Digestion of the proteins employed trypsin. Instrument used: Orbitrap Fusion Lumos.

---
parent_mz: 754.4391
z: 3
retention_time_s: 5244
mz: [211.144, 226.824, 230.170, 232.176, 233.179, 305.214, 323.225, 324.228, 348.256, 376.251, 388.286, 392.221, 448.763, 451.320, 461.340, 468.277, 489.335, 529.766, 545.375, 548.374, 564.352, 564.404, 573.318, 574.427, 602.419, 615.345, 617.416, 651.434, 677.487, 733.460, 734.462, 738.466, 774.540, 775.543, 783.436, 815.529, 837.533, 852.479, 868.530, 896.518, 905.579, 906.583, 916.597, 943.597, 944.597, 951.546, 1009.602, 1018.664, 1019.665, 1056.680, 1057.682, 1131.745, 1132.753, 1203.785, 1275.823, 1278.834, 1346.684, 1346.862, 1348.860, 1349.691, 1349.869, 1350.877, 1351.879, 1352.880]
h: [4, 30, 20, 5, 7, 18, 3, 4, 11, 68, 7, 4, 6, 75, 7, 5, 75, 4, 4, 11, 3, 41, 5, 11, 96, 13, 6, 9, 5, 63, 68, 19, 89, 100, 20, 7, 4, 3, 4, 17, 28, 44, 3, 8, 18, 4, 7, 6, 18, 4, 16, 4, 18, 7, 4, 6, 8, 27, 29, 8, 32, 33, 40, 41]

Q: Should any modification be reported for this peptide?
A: Modified: yes (a TMTpro tag on the N-terminus and a TMTpro tag on K15).

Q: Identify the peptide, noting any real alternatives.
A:
- [TMTpro]-YFPALLTGEQVSSLK[TMTpro]	high, 99%

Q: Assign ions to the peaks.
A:
whole tag 305.214
y(1) 451.320
b(1) 468.277
y(2) 564.404
b(2) 615.345
y(3) 651.434
y(4) 738.466
b(4) 783.436
y(5) 837.533
b(5) 896.518
b(6) 1009.602
Probable second peptide in the scan: [TMTpro]-ALIMPILK[TMTpro], charge 2, m/z 754.00; its peaks: b(2) 489.335, b(3) 602.419, y(3) 677.487, b(4) 733.460, y(4) 774.540, y(5) 905.579, b(6) 943.597, y(6) 1018.664, b(7) 1056.680, y(7) 1131.745